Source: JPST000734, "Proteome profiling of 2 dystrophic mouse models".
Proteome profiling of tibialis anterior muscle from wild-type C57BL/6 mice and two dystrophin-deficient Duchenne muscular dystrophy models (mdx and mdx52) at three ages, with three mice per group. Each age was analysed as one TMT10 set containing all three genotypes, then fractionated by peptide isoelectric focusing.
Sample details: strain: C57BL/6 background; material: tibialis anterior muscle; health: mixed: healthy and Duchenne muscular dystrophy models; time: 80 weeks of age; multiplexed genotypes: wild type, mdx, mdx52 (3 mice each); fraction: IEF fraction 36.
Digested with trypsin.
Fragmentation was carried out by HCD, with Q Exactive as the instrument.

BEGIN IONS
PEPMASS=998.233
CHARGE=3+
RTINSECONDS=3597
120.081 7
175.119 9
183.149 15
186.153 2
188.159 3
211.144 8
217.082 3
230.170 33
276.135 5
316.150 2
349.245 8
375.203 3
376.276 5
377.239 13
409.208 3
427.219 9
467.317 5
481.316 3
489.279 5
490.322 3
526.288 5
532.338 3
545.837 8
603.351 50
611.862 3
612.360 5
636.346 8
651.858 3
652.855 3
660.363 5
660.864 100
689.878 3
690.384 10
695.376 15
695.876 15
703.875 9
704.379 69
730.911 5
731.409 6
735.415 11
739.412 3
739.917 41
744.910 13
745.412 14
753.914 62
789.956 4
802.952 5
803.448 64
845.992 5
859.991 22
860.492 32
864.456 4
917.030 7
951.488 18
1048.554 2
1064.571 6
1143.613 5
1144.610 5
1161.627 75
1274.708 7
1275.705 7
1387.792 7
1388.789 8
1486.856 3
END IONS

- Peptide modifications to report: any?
  Yep: a TMT 6/10/11-plex tag on the N-terminus and a TMT 6/10/11-plex tag on K4.

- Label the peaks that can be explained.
  175.119: y1, 489.279: y4, 636.346: y5, 735.415: y6, 864.456: y7, 951.488: y8, 1064.571: y9, 1161.627: y10, 1274.708: y11, 1387.792: y12, 1486.856: y13, 377.239: b1, 490.322: b2, 481.316: b4++, 545.837: b5++, 603.351: b6++, 660.864: b7++, 704.379: b8++, 753.914: b9++, 803.448: b10++, 859.991: b11++, 1143.613: y10-H2O, 1144.610: y10-NH3, 651.858: b7-H2O++, 695.376: b8-H2O++, 744.910: b9-H2O++, 349.245: a1, 183.149: IP-CO internal, 211.144: IP internal, 217.082: SE internal, 276.135: FQ internal, 316.150: SEV internal, 375.203: VFQ internal, 427.219: PLSE internal, 526.288: PLSEV internal, 120.081: Imm-F, 230.170: whole tag, 695.876: b8-H2O++ M+1, 745.412: b9-H2O++ M+1, 860.492: b11++ M+1, 1275.705: y11 M+1, 1388.789: y12 M+1

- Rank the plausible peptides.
  [TMT6plex]-FLNK[TMT6plex]EDDSVVLIPLSEVFQVSR, 0.99

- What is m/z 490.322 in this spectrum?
  m/z 490.322 = b2; the first 2 residues (FL), charge 1+.

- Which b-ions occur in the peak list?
  b1, b2, b4, b5, b6, b7, b8, b9, b10 and b11.

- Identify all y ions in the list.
  y1, y4, y5, y6, y7, y8, y9, y10, y11, y12 and y13.